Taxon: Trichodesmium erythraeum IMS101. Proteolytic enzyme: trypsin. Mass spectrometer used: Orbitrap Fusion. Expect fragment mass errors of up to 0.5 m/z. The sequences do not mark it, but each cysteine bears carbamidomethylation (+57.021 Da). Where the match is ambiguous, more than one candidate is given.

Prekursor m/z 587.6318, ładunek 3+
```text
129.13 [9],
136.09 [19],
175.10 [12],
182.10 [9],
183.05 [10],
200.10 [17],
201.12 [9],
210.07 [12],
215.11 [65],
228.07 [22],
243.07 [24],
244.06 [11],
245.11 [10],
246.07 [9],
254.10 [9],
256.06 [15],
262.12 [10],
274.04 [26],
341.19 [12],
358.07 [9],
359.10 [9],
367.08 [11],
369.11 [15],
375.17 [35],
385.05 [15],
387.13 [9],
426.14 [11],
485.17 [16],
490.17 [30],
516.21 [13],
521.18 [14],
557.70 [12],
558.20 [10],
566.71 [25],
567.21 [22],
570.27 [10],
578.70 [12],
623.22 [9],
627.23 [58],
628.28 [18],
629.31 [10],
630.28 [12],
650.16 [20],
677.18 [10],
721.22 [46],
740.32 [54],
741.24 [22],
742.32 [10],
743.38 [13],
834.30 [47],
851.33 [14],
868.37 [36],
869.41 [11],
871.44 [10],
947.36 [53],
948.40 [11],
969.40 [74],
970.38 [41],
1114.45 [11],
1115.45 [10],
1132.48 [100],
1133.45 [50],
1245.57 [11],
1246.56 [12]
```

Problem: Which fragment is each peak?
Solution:
- 175.10: y1 +R
- 262.12: y2 +S
- 375.17: y3 +I
- 490.17: y4 +D
- 627.23: y5 +H
- 740.32: y6 +L
- 868.37: y7 +Q
- 969.40: y8 +T
- 485.17: y8++
- 1132.48: y9 +Y
- 566.71: y9++
- 1245.57: y10 +I
- 623.22: y10++
- 243.07: b2 +LE
- 358.07: b3 +D
- 516.21: b5 +GT
- 851.33: y7-NH3
- 1114.45: y9-H2O
- 215.11: a2
- 387.13: a4
- 136.09: immonium Y
- 628.28: y5 isotope
- 741.24: y6 isotope
- 869.41: y7 isotope
- 970.38: y8 isotope
- 1133.45: y9 isotope

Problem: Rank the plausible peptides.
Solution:
* LEDGTIYTQLHDISR [99%]

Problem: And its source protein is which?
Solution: Acireductone dioxygenase (mtnD, Q111G3), residues 6 to 20.

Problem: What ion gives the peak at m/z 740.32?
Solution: For m/z 740.32, the assignment is y6: the last 6 residues (LHDISR), charge 1+.